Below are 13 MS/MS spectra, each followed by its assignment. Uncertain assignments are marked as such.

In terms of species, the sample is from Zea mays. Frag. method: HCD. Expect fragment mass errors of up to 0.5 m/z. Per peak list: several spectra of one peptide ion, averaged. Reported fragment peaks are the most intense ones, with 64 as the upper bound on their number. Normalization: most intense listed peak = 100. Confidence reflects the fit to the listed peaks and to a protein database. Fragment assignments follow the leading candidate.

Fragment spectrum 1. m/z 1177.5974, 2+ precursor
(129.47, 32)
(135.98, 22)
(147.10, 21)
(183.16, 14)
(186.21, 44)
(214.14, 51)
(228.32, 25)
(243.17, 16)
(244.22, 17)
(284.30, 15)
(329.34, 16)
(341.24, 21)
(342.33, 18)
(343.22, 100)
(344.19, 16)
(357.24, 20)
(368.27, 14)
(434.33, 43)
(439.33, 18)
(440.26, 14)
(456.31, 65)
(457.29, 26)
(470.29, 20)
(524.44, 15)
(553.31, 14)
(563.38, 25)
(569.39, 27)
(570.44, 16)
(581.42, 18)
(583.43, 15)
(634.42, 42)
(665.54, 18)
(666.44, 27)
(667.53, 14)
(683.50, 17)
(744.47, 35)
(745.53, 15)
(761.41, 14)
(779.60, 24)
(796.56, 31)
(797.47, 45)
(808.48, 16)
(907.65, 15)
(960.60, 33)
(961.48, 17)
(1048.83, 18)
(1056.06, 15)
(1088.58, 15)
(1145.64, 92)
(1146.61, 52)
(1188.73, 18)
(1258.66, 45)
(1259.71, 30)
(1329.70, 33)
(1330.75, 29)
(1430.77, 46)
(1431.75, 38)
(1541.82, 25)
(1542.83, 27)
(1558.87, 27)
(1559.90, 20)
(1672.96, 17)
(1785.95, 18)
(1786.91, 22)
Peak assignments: 147.10 y1 +K, 434.33 y4 +SEA, 563.38 y5 +E, 634.42 y6 +A, 797.47 y7 +Y, 960.60 y8 +Y, 1088.58 y9 +Q, 1145.64 y10 +G, 1258.66 y11 +L, 1329.70 y12 +A, 1430.77 y13 +T, 1558.87 y14 +Q, 1785.95 y16 +NL, 214.14 b2 +NV, 343.22 b3 +E, 456.31 b4 +L, 569.39 b5 +L, 683.50 b6 +N, 796.56 b7 +L, 329.34 y3-18, 1541.82 y14-17, 439.33 b4-17, 666.44 b6-17, 779.60 b7-17, 907.65 b8-17, 186.21 a2, 665.54 b6-18 or y12^2, 457.29 b4 iso1, 667.53 b6-17 iso1, 961.48 y8 iso1, 1146.61 y10 iso1, 1259.71 y11 iso1, 1330.75 y12 iso1, 1431.75 y13 iso1, 1542.83 y14-17 iso1, 1559.90 y14 iso1, 1786.91 y16 iso1
Interpretation: NVELLNLQTALGQYYAESEAK
Confidence: 0.99
Formula: C104H164N26O36

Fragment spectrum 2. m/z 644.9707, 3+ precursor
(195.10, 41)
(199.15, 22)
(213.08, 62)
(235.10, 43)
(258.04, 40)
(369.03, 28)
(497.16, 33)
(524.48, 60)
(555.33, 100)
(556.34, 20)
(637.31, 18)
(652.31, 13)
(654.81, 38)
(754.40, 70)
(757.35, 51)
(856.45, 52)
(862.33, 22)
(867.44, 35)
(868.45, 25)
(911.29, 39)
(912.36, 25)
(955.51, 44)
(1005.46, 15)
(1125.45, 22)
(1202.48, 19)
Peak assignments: 754.40 y6, 867.44 y7 +L, 258.04 b2 +QE, 652.31 y11-18^2, 369.03 b3-18, 497.16 b4-18, 654.81 b11-18^2, 868.45 y7 iso1
Interpretation: QEEQPSDDHLFFLEAK
Confidence: 0.60

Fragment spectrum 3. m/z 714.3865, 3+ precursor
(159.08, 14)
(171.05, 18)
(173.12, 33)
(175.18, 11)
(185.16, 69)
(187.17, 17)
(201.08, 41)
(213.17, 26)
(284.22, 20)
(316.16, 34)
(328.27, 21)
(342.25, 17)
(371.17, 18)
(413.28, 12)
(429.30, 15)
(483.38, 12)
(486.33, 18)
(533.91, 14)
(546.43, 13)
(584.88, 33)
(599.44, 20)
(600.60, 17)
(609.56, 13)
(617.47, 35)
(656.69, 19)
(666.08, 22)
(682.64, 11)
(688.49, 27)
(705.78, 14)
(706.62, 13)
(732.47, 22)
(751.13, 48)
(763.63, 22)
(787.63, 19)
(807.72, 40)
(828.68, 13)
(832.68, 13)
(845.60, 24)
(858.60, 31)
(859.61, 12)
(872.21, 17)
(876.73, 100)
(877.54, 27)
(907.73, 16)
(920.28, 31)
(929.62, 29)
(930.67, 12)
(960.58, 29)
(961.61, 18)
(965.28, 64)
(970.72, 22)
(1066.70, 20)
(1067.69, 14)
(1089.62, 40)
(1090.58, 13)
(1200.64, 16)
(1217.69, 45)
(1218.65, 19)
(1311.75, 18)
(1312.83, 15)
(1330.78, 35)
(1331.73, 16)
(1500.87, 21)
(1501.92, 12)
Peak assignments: 546.43 y5, 617.47 y6 +A, 732.47 y7 +D, 845.60 y8 +L, 960.58 y9 +D, 1089.62 y10 +E, 1217.69 y11 +Q, 609.56 y11^2, 1330.78 y12 +L, 666.08 y12^2, 1500.87 y14 +GL, 751.13 y14^2, 807.72 y15^2 +I, 872.21 y16^2 +E, 907.73 y17^2 +A, 965.28 y18^2 +D, 213.17 b2 +LV, 328.27 b3 +D, 705.78 b13^2, 920.28 b18^2, 599.44 y6-18, 1200.64 y11-17, 185.16 a2, 961.61 y9 iso1, 1090.58 y10 iso1, 1218.65 y11 iso1, 1331.73 y12 iso1, 1501.92 y14 iso1
Interpretation: LVDAEIGLLQEDLDAATARK
Confidence: 0.99
Formula: C92H157N25O33

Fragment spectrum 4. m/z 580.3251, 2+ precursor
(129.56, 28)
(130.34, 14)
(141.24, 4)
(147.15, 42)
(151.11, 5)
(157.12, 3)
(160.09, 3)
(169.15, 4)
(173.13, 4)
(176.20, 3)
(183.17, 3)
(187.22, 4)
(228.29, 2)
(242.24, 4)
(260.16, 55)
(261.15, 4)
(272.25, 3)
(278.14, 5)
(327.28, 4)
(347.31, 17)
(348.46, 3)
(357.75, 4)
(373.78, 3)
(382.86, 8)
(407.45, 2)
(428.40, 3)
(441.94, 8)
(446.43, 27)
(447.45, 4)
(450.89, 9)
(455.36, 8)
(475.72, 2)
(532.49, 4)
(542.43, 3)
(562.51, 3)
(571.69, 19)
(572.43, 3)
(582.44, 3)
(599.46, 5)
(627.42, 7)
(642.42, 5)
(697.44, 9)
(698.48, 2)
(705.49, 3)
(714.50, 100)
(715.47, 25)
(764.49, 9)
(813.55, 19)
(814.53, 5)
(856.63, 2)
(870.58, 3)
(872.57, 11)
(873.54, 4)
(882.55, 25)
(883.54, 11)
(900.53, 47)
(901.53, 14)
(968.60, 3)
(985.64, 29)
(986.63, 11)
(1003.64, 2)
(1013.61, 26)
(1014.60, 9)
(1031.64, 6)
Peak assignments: 147.15 y1 +K, 260.16 y2 +L, 347.31 y3 +S, 446.43 y4 +V, 705.49 y7 +SGD, 1003.64 y10 +AVQ, 228.29 b2 +RA, 327.28 b3 +V, 455.36 b4 +Q, 542.43 b5 +S, 599.46 b6 +G, 714.50 b7 +D, 813.55 b8 +V, 900.53 b9 +S, 450.89 b9^2, 1013.61 b10 +L, 242.24 y2-18, 428.40 y4-18, 582.44 b6-17, 697.44 b7-17, 882.55 b9-18, 872.57 a9, 985.64 y10-18 or a10, 571.69 precursor-18^2, 447.45 y4 iso1, 698.48 b7-17 iso1, 715.47 b7 iso1, 814.53 b8 iso1, 901.53 b9 iso1, 1014.60 b10 iso1
Interpretation: RAVQSGDVSLK
Confidence: 0.99
Formula: C48H86N16O17

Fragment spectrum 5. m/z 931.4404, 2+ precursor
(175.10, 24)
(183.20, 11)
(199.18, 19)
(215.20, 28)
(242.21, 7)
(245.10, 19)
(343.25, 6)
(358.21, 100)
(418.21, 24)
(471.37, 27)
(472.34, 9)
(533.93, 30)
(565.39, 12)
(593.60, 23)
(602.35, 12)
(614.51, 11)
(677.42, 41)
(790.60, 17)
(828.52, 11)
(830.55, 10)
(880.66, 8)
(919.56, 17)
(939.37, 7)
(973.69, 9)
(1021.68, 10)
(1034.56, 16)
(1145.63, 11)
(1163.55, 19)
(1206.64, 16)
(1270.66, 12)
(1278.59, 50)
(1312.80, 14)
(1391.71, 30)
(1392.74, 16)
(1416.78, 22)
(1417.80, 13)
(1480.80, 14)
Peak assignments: 677.42 y5, 790.60 y6 +I, 919.56 y7 +E, 1034.56 y8 +D, 1163.55 y9 +E, 1278.59 y10 +D, 1391.71 y11 +L, 358.21 b3 +LED, 471.37 b4 +L, 828.52 b7 +LDE, 418.21 y3-18, 1145.63 y9-18, 215.20 a2, 472.34 b4 iso1, 1392.74 y11 iso1
Interpretation: LEDLLDEDEIIQEC(cam)K
Confidence: 0.99
Formula: C78H128N18O32S

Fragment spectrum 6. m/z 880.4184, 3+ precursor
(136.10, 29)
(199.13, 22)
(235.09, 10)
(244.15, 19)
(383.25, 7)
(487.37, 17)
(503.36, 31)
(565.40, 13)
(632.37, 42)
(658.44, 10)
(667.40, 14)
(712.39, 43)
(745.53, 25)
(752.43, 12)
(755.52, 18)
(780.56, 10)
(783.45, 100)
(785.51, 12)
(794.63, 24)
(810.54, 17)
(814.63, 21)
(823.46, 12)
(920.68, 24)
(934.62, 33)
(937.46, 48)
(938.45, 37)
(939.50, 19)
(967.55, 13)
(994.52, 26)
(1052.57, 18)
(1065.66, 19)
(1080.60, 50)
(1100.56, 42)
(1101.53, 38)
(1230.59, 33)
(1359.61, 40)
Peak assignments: 503.36 y4, 632.37 y5 +E, 745.53 y6 +I, 1080.60 y9 +FTS, 823.46 y14^2, 712.39 b6, 783.45 b7 +A, 994.52 b9 +PN, 780.56 b14^2, 565.40 b5-18, 383.25 b7-18^2, 244.15 a2, 755.52 a7, 814.63 y14-18^2 or y7-18, 136.10 imm. Y
Interpretation: RDDVPEAPNGPM(ox)YTFTSIESQIR
Confidence: 0.90
Formula: C113H175N31O40S

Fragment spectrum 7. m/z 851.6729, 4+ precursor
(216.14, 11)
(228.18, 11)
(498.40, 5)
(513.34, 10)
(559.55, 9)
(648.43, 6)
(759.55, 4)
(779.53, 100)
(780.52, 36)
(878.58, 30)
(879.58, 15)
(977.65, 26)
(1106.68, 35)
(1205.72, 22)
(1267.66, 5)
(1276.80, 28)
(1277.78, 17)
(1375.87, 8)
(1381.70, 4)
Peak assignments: 779.53 y7, 878.58 y8 +V, 977.65 y9 +V, 1106.68 y10 +E, 1205.72 y11 +V, 1276.80 y12 +A, 1375.87 y13 +V, 216.14 b2 +NT, 1381.70 b13, 228.18 y2-18, 513.34 b5-18, 780.52 y7 iso1, 879.58 y8 iso1, 1277.78 y12 iso1
Interpretation: NTADEHVNGTNIDGIC(cam)LGFVAVEVVPAVHEAR
Confidence: 0.90
Formula: C146H231N43O49S

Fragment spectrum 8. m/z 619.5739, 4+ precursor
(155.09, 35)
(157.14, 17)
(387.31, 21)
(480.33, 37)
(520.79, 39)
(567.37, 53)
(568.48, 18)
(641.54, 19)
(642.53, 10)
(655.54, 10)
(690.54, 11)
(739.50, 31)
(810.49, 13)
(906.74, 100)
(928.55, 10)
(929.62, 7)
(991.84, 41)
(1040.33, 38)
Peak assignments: 480.33 y4, 567.37 y5 +S, 739.50 y7 +GD, 810.49 y8 +A, 906.74 y18^2, 991.84 y20^2 +GL, 1040.33 y21^2 +P, 568.48 y5 iso1
Interpretation: LDPAPGLFAVTSRPTAAAGDSPAHR
Confidence: 0.90
Formula: C108H171N33O34

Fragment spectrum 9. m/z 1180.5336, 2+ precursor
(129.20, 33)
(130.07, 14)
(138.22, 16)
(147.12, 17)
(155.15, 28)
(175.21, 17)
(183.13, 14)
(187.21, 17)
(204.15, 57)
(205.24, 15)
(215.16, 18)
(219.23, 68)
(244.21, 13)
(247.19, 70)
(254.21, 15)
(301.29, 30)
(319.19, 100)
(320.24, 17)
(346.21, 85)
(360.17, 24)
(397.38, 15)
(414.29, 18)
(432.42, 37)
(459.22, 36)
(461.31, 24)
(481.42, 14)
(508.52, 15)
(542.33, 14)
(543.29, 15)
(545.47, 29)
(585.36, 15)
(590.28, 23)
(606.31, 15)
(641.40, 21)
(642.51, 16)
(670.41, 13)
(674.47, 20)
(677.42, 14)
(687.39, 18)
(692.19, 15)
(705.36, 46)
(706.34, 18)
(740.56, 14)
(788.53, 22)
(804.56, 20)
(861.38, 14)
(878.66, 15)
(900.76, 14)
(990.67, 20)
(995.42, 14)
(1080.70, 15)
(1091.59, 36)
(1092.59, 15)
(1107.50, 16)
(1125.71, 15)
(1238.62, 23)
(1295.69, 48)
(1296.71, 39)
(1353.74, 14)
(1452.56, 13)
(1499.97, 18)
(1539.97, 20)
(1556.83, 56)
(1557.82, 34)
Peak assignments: 147.12 y1 +K, 204.15 y2 +G, 319.19 y3 +N(deam), 432.42 y4 +I, 545.47 y5 +L, 674.47 y6 +E, 788.53 y7 +N, 990.67 y9 +SD, 1091.59 y10 +T, 1238.62 y11 +F, 1295.69 y12 +G, 1556.83 y15 +GGF, 247.19 b2 +M(ox)V, 346.21 b3 +V, 461.31 b4 +D, 590.28 b5 +E, 705.36 b6 +D, 804.56 b7 +V, 861.38 b8 +G, 129.20 y1-18, 187.21 y2-17, 301.29 y3-18, 414.29 y4-18, 687.39 b6-18, 219.23 a2, 677.42 a6, 706.34 b6 iso1, 1092.59 y10 iso1, 1296.71 y12 iso1, 1557.82 y15 iso1
Interpretation: M(ox)VVDEDVGGFGFTSDNELIN(deam)GK
Confidence: 0.99
Formula: C101H154N24O39S

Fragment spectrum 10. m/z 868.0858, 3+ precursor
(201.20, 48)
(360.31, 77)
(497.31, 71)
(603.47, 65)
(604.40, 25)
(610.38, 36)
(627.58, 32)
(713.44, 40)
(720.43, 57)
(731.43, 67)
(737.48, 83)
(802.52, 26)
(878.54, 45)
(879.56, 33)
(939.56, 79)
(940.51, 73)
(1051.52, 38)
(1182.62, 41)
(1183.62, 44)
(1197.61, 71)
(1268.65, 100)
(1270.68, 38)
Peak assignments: 737.48 y6, 939.56 y8 +AM, 1197.61 y10 +EE, 1268.65 y11 +A, 360.31 b3 +M(ox)IV, 497.31 b4 +H, 731.43 b6 +PH, 878.54 b7 +F, 720.43 y6-17, 1051.52 y9-17, 713.44 b6-18, 879.56 b7 iso1
Interpretation: M(ox)IVHPHFQNLTAEEAMQFLSDK
Confidence: 0.90
Formula: C115H176N30O35S2

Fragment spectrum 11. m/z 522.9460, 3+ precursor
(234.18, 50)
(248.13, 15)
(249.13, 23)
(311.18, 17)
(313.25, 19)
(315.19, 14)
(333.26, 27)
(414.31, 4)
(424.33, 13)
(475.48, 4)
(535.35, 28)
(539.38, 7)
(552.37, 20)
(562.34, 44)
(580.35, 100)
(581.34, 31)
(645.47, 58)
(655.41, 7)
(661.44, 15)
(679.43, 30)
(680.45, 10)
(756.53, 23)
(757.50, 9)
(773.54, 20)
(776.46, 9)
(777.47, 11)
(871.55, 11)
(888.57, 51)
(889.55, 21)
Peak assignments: 234.18 y2 +SK, 333.26 y3 +V, 645.47 y6 +AQL, 773.54 y7 +Q, 888.57 y8 +D, 580.35 b6, 679.43 b7 +V, 315.19 y3-18, 756.53 y7-17, 871.55 y8-17, 248.13 b2-18, 249.13 b2-17, 562.34 b6-18, 661.44 b7-18, 776.46 b8-18, 552.37 a6 or b11-18^2, 581.34 b6 iso1, 680.45 b7 iso1, 757.50 y7-17 iso1, 889.55 y8 iso1
Interpretation: QHSGGLVDQAQLVSK
Confidence: 0.90
Formula: C66H111N21O23

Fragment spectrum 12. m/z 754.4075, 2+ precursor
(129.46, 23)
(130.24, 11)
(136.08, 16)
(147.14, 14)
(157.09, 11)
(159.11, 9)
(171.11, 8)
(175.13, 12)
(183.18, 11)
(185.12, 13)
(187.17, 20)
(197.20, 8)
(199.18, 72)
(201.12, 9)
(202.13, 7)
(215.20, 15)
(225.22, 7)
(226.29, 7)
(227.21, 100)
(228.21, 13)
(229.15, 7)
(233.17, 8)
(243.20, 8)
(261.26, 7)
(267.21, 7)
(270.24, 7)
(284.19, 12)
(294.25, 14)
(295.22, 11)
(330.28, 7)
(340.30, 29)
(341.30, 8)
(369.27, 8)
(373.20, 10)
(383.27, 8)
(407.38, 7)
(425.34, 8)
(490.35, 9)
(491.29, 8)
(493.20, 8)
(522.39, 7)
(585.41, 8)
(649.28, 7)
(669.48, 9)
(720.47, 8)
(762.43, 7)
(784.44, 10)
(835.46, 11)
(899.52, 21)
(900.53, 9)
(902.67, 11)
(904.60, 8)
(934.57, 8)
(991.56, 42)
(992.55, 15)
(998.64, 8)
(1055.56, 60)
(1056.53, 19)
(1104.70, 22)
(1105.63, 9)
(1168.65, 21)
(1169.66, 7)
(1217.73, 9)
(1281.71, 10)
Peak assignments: 147.14 y1 +K, 294.25 y2 +F, 407.38 y3 +I, 522.39 y4 +D, 669.48 y5 +M(ox), 784.44 y6 +D, 899.52 y7 +D, 998.64 y8 +V, 1055.56 y9 +G, 1168.65 y10 +L, 1281.71 y11 +L, 227.21 b2 +LL, 340.30 b3 +L, 199.18 a2, 425.34 a4, 900.53 y7 iso1, 1056.53 y9 iso1, 1169.66 y10 iso1
Interpretation: LLLLGVDDM(ox)DIFK
Confidence: 0.99
Formula: C69H114N14O21S

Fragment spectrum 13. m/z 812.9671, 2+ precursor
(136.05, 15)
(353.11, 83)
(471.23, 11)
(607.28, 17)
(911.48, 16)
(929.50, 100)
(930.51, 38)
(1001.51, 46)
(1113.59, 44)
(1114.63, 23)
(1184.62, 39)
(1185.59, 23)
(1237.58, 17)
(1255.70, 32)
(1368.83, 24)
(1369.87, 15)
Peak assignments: 929.50 y8, 1113.59 y10 +IA, 1184.62 y11 +A, 1255.70 y12 +A, 1368.83 y13 +L, 471.23 y4-18, 911.48 y8-18, 1237.58 y12-18, 353.11 b3-17, 607.28 b6-18, 930.51 y8 iso1, 1114.63 y10 iso1, 1185.59 y11 iso1, 1369.87 y13 iso1
Interpretation: QQLAAIAPTLEQLTK
Confidence: 0.90
Formula: C72H125N19O23